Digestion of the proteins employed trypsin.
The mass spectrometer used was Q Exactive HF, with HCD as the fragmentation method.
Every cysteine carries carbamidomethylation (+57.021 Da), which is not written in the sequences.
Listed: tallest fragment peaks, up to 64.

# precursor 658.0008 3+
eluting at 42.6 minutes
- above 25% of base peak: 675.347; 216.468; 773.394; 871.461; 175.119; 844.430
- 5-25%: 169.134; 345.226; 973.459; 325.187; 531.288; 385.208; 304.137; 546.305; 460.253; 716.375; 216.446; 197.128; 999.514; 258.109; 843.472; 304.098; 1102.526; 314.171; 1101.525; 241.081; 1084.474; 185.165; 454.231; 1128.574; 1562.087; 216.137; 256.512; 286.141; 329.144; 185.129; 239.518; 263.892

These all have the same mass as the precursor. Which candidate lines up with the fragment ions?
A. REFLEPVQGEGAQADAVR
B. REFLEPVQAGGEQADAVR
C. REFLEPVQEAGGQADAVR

REFLEPVQEAGGQADAVR, option C. Series b and y, matched ions: 10 for A, 10 for B and 14 for C.

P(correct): 99%
Labelled peaks: 169.134: internal-PV-CO, 175.119: y1, 197.128: internal-PV, 258.109: internal-QE, 286.141: internal-DAV, 325.187: internal-PVQ, 329.144: internal-QEA, 345.226: y3, 454.231: internal-EPVQ, 460.253: y4, 531.288: y5, 546.305: b4, 675.347: b5, 716.375: y7, 773.394: y8, 843.472: a7, 844.430: y9, 871.461: b7, 973.459: y10, 999.514: b8, 1101.525: y11, 1102.526: y11 iso1, 1128.574: b9